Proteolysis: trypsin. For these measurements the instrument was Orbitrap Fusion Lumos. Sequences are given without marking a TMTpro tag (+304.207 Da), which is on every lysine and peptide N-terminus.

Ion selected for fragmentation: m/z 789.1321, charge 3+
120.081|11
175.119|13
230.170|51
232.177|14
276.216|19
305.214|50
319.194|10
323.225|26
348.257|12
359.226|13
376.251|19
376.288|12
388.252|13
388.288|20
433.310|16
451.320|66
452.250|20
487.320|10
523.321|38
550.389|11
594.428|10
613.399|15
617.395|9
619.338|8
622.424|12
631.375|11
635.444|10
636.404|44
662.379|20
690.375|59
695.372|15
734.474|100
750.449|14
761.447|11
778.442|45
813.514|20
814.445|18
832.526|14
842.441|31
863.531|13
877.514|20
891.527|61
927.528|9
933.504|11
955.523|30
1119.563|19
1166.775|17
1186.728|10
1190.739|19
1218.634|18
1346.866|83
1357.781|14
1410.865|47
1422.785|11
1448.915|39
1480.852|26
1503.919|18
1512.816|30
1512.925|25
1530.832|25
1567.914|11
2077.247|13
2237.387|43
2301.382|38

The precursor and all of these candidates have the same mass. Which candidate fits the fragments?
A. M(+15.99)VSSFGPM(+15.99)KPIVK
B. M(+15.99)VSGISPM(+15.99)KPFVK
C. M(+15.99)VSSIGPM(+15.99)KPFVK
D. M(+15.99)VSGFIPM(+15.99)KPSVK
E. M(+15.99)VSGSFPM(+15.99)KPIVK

Answer D: M(+15.99)VSGFIPM(+15.99)KPSVK.

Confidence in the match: 99%
Peak labels: 451.320 (y1+) | 550.389 (y2+) | 734.474 (y4+) | 1166.775 (y5+) | 1410.865 (y7+) | 452.250 (b1+) | 695.372 (b4+) | 842.441 (b5+) | 955.523 (b6+) | 433.310 (y1-H2O+) | 359.226 (y4-NH3++) | 1346.866 (y7-CH4SO+) | 487.320 (b2-CH4SO+) | 631.375 (b4-CH4SO+) | 778.442 (b5-CH4SO+) | 891.527 (b6-CH4SO+) | 1567.914 (b9-CH4SO+) | 523.321 (a2+) | 814.445 (a5+) | 927.528 (a6+) | 617.395 (int. KPS) | 120.081 (F immonium) | 305.214 (intact tag)